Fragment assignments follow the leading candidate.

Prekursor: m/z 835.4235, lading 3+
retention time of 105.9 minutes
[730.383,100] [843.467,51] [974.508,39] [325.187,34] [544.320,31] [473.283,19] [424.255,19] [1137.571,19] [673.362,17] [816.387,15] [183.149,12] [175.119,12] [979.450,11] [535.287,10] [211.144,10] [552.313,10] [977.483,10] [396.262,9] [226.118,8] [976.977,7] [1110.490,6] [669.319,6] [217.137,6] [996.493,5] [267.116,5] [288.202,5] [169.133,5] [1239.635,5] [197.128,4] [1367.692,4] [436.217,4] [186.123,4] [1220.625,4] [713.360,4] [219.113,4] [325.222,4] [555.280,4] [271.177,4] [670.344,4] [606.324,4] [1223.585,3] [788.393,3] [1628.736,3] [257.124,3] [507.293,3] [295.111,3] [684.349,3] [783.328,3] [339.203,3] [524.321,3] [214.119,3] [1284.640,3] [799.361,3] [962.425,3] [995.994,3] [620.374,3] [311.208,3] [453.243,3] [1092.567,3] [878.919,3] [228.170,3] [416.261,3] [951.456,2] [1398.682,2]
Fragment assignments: 730.383 [y7+] | 843.467 [y8+] | 974.508 [y9+] | 325.187 [internal PLN] | 544.320 [y5+] | 473.283 [y4+] | 424.255 [internal PLNV] | 1137.571 [y10+] | 673.362 [y6+] | 183.149 [internal PL-CO] | 175.119 [y1+] | 535.287 [b6-NH3+] | 211.144 [internal PL] | 552.313 [b6+] | 977.483 [y17++ isotope] | 226.118 [b3+] | 976.977 [y17++] | 669.319 [internal PVKDDN] | 267.116 [internal YM-CO] | 288.202 [y2+] | 169.133 [internal VP-CO] | 197.128 [internal VP] | 1367.692 [b13+] | 436.217 [b5-NH3+] | 186.123 [internal NV-CO] | 1220.625 [b12+] | 713.360 [y7-NH3+] | 325.222 [internal PVK] | 555.280 [internal PVKDD] | 271.177 [y2-NH3+] | 1628.736 [y14+] | 257.124 [internal AGQ] | 295.111 [internal YM] | 684.349 [b13++] | 339.203 [b4+] | 524.321 [a6+] | 214.119 [internal NV] | 1284.640 [y11+] | 620.374 [internal PLNVPV] | 311.208 [a4+] | 453.243 [b5+] | 878.919 [y15++] | 228.170 [internal VK] | 416.261 [y3+] | 1398.682 [y12+]
Interpretation: GAPLNVPVKDDNFYMLGEAGQIR 0.99
Modified residues: none
Formula: C111H174N30O34S
Monoisotopic mass: 2503.2529 Da
Precursor error: -1.7 ppm
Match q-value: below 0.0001
Neutral mass: 2503.249 Da

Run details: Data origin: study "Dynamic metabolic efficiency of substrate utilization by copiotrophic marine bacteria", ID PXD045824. Species in the dataset: Alteromonas macleodii and Ruegeria pomeroyi DSS-3. Sample details: strain: DSS-3; material: cells; medium: glucose + acetate. Enzymatic digestion was performed using trypsin. Data were collected on Orbitrap Fusion.